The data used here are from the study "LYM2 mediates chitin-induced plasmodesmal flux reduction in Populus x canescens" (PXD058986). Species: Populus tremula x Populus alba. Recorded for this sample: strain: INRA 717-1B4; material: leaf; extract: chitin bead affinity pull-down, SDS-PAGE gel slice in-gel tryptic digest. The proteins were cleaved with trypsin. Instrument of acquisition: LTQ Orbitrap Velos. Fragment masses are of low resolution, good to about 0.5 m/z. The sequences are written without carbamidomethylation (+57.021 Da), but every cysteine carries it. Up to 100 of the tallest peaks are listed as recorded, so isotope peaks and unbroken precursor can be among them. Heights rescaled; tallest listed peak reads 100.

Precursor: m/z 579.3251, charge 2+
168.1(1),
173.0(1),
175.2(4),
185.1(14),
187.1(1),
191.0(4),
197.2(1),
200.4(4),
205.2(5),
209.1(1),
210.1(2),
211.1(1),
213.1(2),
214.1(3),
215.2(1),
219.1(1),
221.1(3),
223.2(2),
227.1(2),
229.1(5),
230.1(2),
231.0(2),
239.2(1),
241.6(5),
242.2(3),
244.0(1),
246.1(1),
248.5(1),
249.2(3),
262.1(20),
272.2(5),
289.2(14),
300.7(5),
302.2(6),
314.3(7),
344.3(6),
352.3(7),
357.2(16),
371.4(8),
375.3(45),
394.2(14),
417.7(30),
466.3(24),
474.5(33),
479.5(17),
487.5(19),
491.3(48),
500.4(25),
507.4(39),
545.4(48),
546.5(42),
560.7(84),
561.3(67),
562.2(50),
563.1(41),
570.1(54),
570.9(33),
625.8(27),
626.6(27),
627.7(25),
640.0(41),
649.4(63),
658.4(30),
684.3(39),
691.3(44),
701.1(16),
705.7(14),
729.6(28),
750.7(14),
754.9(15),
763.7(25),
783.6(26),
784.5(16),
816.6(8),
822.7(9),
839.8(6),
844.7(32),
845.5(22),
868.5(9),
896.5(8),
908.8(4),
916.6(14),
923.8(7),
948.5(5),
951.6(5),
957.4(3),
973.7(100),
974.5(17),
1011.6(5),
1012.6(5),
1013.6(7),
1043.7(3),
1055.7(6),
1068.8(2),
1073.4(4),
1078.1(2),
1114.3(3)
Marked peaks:
262.1: y2
375.3: y3
474.5: y4
545.4: y5
658.4: y6
729.6: y7
844.7: y8
973.7: y9
487.5: y9++
185.1: b2
314.3: b3
500.4: b5
684.3: b7
783.6: b8
896.5: b9
1011.6: b10
570.1: parent-H2O++
784.5: b8 iso1
845.5: y8 iso1
974.5: y9 iso1
Candidates, best first:
1. ALEDAIAVIDK: 50%
2. ALEDAIAVLDK: 50%
Mass alone cannot separate the I and L versions.